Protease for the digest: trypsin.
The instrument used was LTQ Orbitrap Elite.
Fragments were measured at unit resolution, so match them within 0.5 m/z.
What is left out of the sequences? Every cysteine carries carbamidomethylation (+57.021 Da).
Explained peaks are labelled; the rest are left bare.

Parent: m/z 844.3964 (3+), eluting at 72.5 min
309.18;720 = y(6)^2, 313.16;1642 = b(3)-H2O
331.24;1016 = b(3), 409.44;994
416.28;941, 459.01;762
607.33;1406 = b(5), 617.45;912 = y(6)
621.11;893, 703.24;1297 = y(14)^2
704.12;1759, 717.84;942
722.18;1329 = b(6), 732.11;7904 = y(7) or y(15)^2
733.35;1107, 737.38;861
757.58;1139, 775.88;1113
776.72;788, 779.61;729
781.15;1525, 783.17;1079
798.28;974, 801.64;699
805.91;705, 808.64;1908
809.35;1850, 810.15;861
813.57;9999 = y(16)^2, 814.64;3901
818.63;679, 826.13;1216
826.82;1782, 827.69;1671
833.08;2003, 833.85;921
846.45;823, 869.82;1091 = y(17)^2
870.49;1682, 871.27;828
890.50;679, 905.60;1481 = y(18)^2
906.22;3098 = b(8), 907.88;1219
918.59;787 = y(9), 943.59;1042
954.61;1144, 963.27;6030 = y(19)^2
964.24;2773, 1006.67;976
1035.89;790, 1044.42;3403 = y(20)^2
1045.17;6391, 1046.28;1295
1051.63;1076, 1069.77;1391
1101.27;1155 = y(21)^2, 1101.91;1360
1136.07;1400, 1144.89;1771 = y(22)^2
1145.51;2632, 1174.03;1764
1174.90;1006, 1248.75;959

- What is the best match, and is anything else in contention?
  #1 WGSLYDALYGTDAISDADGAEKGR	99%

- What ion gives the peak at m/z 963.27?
  The m/z 963.27 peak is y(19)^2, meaning the last 19 residues (DALYGTDAISDADGAEKGR), charge 2+.

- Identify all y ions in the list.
  y6, y9, y14, y16, y17, y18, y19, y20, y21 and y22.

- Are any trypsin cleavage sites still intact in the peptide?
  1 left uncut: after K22.

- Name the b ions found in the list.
  b3, b5, b6 and b8.